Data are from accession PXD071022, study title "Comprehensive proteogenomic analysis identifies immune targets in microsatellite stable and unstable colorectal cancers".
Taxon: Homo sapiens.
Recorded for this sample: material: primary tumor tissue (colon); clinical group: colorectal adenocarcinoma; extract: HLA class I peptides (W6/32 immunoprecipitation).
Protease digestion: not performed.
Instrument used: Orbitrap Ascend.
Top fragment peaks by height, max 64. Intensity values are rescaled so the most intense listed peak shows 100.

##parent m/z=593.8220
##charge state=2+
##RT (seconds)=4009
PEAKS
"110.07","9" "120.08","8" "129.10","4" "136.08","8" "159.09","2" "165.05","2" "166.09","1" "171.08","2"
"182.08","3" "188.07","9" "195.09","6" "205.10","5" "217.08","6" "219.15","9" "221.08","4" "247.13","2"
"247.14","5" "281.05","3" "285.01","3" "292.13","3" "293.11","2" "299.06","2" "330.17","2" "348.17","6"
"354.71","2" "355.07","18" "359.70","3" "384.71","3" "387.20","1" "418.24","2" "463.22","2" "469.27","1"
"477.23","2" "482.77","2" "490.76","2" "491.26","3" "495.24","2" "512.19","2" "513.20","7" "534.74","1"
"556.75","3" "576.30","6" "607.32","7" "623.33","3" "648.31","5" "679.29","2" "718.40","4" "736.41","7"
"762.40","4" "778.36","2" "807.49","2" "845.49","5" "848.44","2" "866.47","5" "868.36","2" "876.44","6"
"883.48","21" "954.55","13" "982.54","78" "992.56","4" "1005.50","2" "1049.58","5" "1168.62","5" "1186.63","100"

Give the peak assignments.
precursor 1186.63; b9 982.54; b8 883.48; a9 954.55; Imm-H 110.07; Imm-F 120.08; b7 736.41; b2 195.09; y9 1049.58; y1 205.10; y8 992.56; b7-H2O 718.40; b6 623.33; b7-H2O 2+ 359.70; b9-H2O 2+ 482.77; Imm-W 159.09

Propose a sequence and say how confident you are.
HGKDGKIFVW
Probability correct: 0.99